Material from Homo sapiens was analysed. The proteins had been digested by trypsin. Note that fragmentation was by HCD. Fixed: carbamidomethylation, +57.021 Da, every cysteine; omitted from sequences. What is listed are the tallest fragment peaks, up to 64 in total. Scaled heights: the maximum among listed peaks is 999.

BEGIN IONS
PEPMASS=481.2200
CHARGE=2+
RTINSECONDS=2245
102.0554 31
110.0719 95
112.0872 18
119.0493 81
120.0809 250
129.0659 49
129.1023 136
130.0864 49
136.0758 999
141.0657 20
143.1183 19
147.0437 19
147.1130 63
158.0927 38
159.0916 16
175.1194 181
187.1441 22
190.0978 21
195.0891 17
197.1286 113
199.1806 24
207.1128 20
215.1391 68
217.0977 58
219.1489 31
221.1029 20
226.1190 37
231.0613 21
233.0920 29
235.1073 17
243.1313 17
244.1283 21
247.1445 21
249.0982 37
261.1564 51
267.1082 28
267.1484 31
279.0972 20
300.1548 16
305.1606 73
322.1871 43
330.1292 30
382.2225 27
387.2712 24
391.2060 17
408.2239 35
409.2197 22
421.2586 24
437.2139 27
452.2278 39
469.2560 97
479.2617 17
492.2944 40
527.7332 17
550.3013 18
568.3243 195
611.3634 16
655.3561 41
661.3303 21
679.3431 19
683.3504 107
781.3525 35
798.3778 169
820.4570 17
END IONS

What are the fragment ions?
[(175.1194, "y1"), (322.1871, "y2"), (469.2560, "y3"), (568.3243, "y4"), (683.3504, "y5"), (798.3778, "y6"), (279.0972, "b2"), (158.0927, "y1-17"), (305.1606, "y2-17"), (452.2278, "y3-17"), (781.3525, "y6-17"), (219.1489, "internal-VF-28"), (231.0613, "internal-N[Deamidated]D"), (247.1445, "internal-VF"), (330.1292, "internal-N[Deamidated]DV"), (112.0872, "immonium R-17"), (120.0809, "immonium F"), (136.0758, "immonium Y")]

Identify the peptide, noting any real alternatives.
YN[Deamidated]DVFFR 0.90

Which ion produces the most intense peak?
m/z 136.0758 = immonium Y; the immonium ion of tyrosine.

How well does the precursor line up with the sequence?
The calculated value is m/z 481.2243, and the resulting error is -9.0 ppm.